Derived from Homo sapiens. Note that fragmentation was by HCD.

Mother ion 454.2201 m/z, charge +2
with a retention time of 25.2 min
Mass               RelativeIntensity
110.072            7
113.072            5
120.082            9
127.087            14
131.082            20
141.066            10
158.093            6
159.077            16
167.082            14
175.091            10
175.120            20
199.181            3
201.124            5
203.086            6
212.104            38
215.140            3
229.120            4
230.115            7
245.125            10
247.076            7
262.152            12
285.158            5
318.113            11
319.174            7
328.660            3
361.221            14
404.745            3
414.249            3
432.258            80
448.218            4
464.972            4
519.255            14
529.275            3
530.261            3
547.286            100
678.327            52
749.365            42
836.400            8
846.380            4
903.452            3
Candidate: ASAMDAVSR - 99%
PTMs: none
Bond coverage: 8 of 8
From protein: Serine/threonine-protein phosphatase 6 regulatory subunit 2 (PPP6R2, O75170)
Residues: 838-846
Species: Homo sapiens
Neutral mass: 906.426 Da
Order not fixed by the main ion series: none
What each peak is: 547.286 y5 | 432.258 y4 | 678.327 y6 | 749.365 y7 | 212.104 b3-H2O | 175.120 y1 | 131.082 a2 | 159.077 b2 | 361.221 y3 | 262.152 y2 | 318.113 int(AMD) | 245.125 y2-NH3 | 175.091 int(AM-CO) | 141.066 b2-H2O | 836.400 y8 | 230.115 b3 | 247.076 int(MD) | 203.086 int(AM) | 158.093 y1-NH3 | 530.261 y5-NH3 | 414.249 y4-H2O | 529.275 y5-H2O